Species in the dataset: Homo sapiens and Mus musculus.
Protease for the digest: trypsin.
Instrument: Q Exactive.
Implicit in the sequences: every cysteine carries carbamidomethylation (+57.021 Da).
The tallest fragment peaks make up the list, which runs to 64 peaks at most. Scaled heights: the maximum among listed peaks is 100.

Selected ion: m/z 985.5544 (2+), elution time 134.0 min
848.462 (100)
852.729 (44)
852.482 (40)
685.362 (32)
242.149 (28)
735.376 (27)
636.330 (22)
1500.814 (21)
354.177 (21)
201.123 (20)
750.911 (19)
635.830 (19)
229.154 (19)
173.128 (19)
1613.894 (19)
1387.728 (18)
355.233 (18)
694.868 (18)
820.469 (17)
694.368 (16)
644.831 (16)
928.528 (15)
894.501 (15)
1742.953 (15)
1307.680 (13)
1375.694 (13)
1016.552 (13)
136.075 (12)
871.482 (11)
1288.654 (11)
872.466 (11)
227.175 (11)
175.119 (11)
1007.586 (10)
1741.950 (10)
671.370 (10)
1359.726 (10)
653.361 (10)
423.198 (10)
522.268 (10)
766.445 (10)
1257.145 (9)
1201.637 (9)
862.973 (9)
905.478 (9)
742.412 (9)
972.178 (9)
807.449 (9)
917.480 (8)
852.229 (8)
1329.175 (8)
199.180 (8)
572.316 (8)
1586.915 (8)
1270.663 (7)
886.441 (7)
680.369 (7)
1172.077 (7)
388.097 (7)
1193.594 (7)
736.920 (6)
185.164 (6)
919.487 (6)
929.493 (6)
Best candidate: SRNITYLPAGQSVLLQLP (very high, 99%)
Modifications: none
Chemical formula: C89H148N24O26
Backbone bonds with an ion: 10 of 17
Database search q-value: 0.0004
Termini: one end was not made by the enzyme
Fragment assignments:
229.154 y2
572.316 b5
735.376 b6
848.462 b7
1016.552 b9
1201.637 b11
1288.654 b12
644.831 b12 2+
1387.728 b13
694.368 b13 2+
1500.814 b14
750.911 b14 2+
1613.894 b15
807.449 b15 2+
1741.950 b16
871.482 b16 2+
1007.586 y10-H2O
1270.663 b12-H2O
635.830 b12-H2O 2+
685.362 b13-H2O 2+
862.973 b16-NH3 2+
820.469 a7
199.180 int LL-CO
227.175 int LL
242.149 int LQ
354.177 int PAGQ
355.233 int LLQ
136.075 imm. Y
636.330 b12-H2O 2+ isotope
694.868 b13 2+ isotope
1742.953 b16 isotope